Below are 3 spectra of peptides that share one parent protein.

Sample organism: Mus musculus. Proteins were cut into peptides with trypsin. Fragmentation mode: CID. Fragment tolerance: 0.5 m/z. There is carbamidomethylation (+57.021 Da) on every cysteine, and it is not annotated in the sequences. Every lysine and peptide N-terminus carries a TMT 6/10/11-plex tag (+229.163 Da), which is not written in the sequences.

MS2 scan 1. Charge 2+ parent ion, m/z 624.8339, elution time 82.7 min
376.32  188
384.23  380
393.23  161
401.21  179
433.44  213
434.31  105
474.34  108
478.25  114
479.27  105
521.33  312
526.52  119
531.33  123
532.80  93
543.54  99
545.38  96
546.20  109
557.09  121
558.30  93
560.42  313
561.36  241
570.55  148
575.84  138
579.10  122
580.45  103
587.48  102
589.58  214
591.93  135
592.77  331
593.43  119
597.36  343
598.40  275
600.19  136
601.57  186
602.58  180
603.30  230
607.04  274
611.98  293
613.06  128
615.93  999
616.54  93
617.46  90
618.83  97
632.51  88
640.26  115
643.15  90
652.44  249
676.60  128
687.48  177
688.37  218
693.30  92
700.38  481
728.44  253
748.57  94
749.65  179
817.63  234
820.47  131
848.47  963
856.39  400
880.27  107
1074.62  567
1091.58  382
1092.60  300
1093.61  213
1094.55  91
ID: YQMPVPER (99%)
Assignments:
ion	m/z
y3-NH3	384.23
b1	393.23
y3	401.21
b2	521.33
y5	597.36
p-H2O(2+)	615.93
b3	652.44
y6	728.44
b5	848.47
y7	856.39
b7	1074.62

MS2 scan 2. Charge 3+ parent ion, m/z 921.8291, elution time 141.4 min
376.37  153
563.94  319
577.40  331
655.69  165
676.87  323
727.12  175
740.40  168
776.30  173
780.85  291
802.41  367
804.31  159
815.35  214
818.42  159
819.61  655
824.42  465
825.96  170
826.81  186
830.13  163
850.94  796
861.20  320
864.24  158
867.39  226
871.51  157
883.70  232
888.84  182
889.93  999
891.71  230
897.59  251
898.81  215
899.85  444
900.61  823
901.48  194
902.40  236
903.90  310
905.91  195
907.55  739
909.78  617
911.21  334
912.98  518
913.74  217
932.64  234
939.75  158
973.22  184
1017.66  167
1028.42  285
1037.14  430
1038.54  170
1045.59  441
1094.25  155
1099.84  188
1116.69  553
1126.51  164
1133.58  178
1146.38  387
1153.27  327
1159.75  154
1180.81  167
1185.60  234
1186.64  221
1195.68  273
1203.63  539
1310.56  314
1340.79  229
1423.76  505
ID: EFAYEQEIALHSALIQNNSK (99%)
Assignments:
ion	m/z
y1	376.37
y3	577.40
b4	740.40
b11(2+)	780.85
y19(3+) or y5-NH3	802.41
y5 or y13(2+)	819.61
b12(2+)	824.42
y6	932.64
b15(2+)	973.22
b16(2+)	1037.14
y7	1045.59
y17(2+) or b17(2+)	1094.25
y8	1116.69
b7	1126.51
b19-H2O(2+) or y9-H2O	1185.60
y9	1203.63
b9	1310.56
y10	1340.79
b10	1423.76

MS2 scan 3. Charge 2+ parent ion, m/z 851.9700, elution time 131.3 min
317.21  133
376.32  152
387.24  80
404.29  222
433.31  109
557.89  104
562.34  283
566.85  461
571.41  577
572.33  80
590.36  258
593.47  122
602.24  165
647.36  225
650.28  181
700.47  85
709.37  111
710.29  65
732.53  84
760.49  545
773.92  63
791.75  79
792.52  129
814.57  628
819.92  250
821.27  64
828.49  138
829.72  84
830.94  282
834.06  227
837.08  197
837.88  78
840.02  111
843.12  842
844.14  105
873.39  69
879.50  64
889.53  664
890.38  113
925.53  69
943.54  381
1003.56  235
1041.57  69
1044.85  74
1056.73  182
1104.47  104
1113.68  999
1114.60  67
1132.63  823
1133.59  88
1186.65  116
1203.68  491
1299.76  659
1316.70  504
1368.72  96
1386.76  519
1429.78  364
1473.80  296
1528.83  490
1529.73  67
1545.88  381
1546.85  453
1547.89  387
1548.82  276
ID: SSWGLENEALIVR (99%)
Assignments:
ion	m/z
b1	317.21
a2	376.32
y3	387.24
b2	404.29
a3	562.34
y5	571.41
b3	590.36
b4	647.36
y6	700.47
a5	732.53
b5	760.49
y7	814.57
p-H2O(2+)	843.12
b6	889.53
b6 13C	890.38
y8-H2O	925.53
y8	943.54
b7	1003.56
y9	1056.73
y10	1113.68
b8	1132.63
b8 13C	1133.59
b9-NH3	1186.65
b9	1203.68
y11	1299.76
b10	1316.70
y12-H2O	1368.72
y12	1386.76
b11	1429.78
b12	1528.83
b12 13C	1529.73

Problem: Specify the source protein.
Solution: Interleukin-1 receptor-like 1 (Il1rl1, P14719).

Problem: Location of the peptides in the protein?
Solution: SSWGLENEALIVR (29-41), EFAYEQEIALHSALIQNNSK (462-481), YQMPVPER (538-545).

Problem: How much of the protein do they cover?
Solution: 41 of 567 residues (7%).